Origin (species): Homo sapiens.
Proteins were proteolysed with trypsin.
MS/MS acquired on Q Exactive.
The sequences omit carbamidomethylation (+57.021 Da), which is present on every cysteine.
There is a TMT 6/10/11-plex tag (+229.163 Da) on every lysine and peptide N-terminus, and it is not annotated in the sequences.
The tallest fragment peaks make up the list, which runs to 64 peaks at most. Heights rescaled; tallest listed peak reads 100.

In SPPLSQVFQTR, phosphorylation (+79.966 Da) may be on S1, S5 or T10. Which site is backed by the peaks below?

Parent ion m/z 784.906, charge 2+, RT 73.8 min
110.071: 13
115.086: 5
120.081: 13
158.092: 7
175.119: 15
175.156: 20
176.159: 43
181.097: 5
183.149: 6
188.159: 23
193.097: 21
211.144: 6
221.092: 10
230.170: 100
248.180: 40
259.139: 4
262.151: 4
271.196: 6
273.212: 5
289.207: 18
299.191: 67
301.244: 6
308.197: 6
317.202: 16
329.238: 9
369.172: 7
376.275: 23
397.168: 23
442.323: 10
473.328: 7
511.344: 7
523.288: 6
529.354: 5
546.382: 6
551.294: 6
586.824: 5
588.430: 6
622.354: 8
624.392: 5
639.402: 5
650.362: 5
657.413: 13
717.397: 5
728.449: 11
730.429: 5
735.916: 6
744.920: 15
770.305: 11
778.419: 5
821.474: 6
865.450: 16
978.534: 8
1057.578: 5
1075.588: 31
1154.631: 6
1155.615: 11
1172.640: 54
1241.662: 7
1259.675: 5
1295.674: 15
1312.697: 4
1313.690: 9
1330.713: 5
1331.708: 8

The peptide is S[Phospho]PPLSQVFQTR; the site is S1. Ion evidence (b1 at 397.168, y9 at 1075.588 and y10 at 1172.640) fits S1, not S5. The ions b1 at 397.168, y9 at 1075.588 and y10 at 1172.640 fit S1 and not T10.

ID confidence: very strong
Fragment annotation: {"175.119": "y1", "551.294": "y4", "650.362": "y5", "778.419": "y6", "865.450": "y7", "978.534": "y8", "1075.588": "y9", "1172.640": "y10", "586.824": "y10++", "397.168": "b1", "158.092": "y1-NH3", "259.139": "y2-NH3", "1057.578": "y9-H2O", "1154.631": "y10-H2O", "1155.615": "y10-NH3", "821.474": "b6-H3PO4", "369.172": "a1", "735.916": "precursor-H3PO4++", "308.197": "internal-PPL", "523.288": "internal-PPLSQ", "622.354": "internal-PPLSQV", "120.081": "imm(F)", "230.170": "cleaved tag"}